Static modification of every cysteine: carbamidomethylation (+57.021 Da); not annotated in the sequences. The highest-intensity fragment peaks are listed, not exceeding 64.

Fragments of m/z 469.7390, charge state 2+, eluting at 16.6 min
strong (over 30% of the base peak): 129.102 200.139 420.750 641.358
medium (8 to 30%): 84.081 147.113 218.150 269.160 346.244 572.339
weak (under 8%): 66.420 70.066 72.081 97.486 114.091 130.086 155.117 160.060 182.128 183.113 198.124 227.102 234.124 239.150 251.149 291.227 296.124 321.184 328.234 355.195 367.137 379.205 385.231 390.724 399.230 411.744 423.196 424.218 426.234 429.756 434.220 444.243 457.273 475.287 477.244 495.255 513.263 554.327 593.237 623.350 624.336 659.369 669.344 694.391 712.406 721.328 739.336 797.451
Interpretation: AKS(+79.97)PEKAK
ID confidence: 99%
Chemical formula: C37H68N11O15P
Precursor error: +0.1 ppm
Explained intensity: 83%
Backbone bonds with an ion: 7 of 7
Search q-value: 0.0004
Precursor neutral mass: 937.463 Da
Fragment ions:
mz,ion
70.066,immonium P
84.081,immonium K-NH3
129.102,y1-H2O
130.086,y1-NH3
147.113,y1
182.128,b2-H2O
183.113,b2-NH3
200.139,b2
218.150,y2
227.102,internal-PE
269.160,b3-H3PO4
321.184,y6-H3PO4(2+)
328.234,y3-H2O
346.244,y3
355.195,internal-PEK
367.137,b3
385.231,y7-H3PO4(2+)
420.750,prec-H3PO4(2+)
426.234,internal-PEKA
434.220,y7(2+)
457.273,y4-H2O
475.287,y4
495.255,b5-H3PO4
554.327,y5-H2O
572.339,y5
593.237,b5
623.350,b6-H3PO4
641.358,y6-H3PO4
694.391,b7-H3PO4
721.328,b6
739.336,y6

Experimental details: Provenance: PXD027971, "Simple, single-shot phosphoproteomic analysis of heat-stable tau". The study covers Macaca mulatta and Rattus norvegicus. The sample: material: dorsolateral prefrontal cortex; time: 7 years of age; age group: young; extract: heat-stable fraction, TiO2 phosphopeptide enrichment. The proteins were cleaved with trypsin. The peptides were measured on Q Exactive.